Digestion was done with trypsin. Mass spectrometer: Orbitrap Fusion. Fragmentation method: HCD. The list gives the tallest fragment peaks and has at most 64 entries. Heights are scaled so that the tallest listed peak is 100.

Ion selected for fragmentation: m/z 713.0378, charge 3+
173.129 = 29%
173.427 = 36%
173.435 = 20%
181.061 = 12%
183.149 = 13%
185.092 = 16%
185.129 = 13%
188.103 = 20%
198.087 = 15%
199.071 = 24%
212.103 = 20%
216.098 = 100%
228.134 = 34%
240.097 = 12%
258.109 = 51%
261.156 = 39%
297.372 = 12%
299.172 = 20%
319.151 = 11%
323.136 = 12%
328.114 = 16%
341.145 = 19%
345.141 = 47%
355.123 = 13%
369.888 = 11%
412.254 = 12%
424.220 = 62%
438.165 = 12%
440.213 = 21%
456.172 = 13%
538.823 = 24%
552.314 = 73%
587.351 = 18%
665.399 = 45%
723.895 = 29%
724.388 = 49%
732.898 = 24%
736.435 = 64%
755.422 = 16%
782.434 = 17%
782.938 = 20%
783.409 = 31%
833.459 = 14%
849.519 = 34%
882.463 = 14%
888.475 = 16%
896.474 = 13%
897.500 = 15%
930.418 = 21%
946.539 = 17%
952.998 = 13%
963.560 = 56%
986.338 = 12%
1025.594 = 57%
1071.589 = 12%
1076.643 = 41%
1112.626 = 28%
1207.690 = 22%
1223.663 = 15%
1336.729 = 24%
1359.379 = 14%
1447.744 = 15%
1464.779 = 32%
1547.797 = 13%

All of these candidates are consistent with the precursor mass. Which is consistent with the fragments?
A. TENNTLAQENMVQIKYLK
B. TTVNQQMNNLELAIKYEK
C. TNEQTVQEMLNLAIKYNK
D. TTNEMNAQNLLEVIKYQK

C, sequence TNEQTVQEMLNLAIKYNK. Per candidate, the matched b and y ions number 3 for A, 0 for B, 17 for C and 0 for D.

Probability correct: 99%
Explained peaks:
y2	261.156
y3	424.220
y4	552.314
y5	665.399
y6	736.435
y7	849.519
y8	963.560
y9	1076.643
y9++	538.823
y10	1207.690
y11	1336.729
y12	1464.779
y12++	732.898
y13++	782.434
b2	216.098
b3	345.141
b8	930.418
y8-NH3	946.539
y12-H2O++	723.895
y12-NH3++	724.388
y15-NH3++	888.475
y16-NH3++	952.998
b2-H2O	198.087
b2-NH3	199.071
b3-NH3	328.114
b4-NH3	456.172
a2	188.103
int(LA)	185.129
int(VQ)	228.134
int(EQ-H2O)	240.097
int(EQ)	258.109
int(NLA)	299.172
int(LNLA)	412.254
y13++ 13C	782.938